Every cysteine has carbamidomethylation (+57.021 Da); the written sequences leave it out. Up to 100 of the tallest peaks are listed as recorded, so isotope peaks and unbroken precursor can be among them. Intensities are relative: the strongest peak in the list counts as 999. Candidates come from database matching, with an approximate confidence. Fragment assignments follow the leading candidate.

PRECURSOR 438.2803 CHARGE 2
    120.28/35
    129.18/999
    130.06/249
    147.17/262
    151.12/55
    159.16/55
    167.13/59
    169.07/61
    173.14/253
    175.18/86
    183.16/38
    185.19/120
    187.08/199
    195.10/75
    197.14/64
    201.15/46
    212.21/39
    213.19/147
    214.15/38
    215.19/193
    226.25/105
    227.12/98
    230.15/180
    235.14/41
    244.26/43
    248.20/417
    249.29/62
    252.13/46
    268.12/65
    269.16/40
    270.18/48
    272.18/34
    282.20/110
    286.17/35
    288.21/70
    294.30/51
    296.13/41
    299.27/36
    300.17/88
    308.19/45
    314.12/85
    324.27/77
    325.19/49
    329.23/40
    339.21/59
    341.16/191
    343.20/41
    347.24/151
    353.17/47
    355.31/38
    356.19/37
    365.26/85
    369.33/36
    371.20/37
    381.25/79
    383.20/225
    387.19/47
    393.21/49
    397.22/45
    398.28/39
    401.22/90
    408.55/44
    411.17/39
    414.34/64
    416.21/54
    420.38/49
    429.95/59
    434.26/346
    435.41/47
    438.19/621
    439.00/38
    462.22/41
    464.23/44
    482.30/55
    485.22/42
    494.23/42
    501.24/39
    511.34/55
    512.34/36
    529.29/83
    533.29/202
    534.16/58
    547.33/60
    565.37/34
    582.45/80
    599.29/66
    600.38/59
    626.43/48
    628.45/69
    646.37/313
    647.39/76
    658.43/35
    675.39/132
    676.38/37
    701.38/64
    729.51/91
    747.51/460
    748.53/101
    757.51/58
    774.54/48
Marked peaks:
m/z 147.17: y(1) +K
m/z 248.20: y(2) +T
m/z 347.24: y(3) +V
m/z 434.26: y(4) +S
m/z 533.29: y(5) +V
m/z 646.37: y(6) +L
m/z 747.51: y(7) +T
m/z 230.15: b(2) +KT
m/z 343.20: b(3) +L
m/z 529.29: b(5) +VS
m/z 729.51: b(7) +VT
m/z 129.18: y(1)-H2O
m/z 329.23: y(3)-H2O
m/z 212.21: b(2)-H2O
m/z 213.19: b(2)-NH3
m/z 511.34: b(5)-H2O
m/z 365.26: b(7)++ or y(7)-H2O++
m/z 435.41: y(4) M+1
m/z 534.16: y(5) M+1
m/z 647.39: y(6) M+1
m/z 748.53: y(7) M+1
Proposed sequence: KTLVSVTK
Match confidence: near certain
Mods: none; Calculated mass: 874.5488 Da; Precursor mass error: -3.1 ppm; Intensity explained: 41%; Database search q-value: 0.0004; Order not fixed by the main ion series: none

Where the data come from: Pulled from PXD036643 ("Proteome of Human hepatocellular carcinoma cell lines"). Origin (species): Homo sapiens. Conditions of this sample: run type: fraction series; strain: HCCLM3; material: cultured cells; health: hepatocellular carcinoma; medium: DMEM with 10% fetal bovine serum; extract: whole-cell lysate tryptic peptides, high-pH reversed-phase fractionated; fraction: 4. The proteins underwent trypsin digestion. MS2 spectra: HCD, acquired on Q Exactive HF. MS2 resolution: low (0.5 m/z tolerance).